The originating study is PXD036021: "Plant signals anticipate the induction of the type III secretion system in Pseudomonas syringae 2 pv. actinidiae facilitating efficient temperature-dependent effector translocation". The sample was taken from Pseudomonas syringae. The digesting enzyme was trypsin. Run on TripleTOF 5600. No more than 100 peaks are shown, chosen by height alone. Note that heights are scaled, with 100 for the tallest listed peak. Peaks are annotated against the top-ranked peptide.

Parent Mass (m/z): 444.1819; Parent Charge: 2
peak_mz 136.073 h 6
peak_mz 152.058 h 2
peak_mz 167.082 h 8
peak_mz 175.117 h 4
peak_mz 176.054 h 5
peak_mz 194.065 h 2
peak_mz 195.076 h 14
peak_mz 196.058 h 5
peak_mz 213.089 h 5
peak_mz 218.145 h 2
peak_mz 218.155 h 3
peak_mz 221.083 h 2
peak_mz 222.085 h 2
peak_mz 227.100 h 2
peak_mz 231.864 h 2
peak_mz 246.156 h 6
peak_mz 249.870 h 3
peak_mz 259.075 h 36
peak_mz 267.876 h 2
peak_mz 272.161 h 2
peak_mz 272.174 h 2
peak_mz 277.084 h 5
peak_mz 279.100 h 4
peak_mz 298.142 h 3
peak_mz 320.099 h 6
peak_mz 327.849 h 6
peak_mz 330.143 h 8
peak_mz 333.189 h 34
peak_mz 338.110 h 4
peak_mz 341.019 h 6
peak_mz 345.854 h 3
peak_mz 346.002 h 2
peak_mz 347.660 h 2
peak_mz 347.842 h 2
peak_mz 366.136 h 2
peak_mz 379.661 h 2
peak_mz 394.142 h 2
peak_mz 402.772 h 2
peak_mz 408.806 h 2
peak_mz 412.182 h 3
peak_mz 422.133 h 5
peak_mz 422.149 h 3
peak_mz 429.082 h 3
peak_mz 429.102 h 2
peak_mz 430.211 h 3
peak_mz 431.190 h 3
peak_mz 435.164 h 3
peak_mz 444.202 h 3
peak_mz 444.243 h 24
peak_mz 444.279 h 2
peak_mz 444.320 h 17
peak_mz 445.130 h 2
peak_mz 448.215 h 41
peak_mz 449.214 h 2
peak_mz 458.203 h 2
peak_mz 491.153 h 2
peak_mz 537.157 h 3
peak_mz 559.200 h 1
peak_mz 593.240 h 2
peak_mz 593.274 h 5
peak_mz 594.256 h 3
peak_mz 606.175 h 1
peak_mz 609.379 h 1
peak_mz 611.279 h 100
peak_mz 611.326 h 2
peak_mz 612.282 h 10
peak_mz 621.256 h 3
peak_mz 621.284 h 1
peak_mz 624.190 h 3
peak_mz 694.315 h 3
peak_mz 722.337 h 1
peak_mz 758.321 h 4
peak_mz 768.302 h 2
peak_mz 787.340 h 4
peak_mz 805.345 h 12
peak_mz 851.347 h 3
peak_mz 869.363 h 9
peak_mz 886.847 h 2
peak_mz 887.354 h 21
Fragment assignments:
175.117  y1 +R
246.156  y2 +A
333.189  y3 +S
448.215  y4 +D
611.279  y5 +Y
758.321  y6 +M[Oxidation]
379.661  y6++
277.084  b2 +EM[Oxidation]
430.211  y4-H2O
431.190  y4-NH3
593.274  y5-H2O
594.256  y5-NH3
694.315  y6-CH4SO
347.660  y6-CH4SO++
213.089  b2-CH4SO
259.075  b2-H2O
422.133  b3-H2O
624.190  b5-H2O
412.182  precursor-CH4SO++
887.354  precursor
279.100  internal YD
136.073  imm(Y)
612.282  y5 M+1
Candidates, best first: {"EM[Oxidation]YDSAR": 0.99}
Mods: oxidation on M2
Precursor mass error: +0.2 ppm
Backbone bonds with an ion: 6 of 6
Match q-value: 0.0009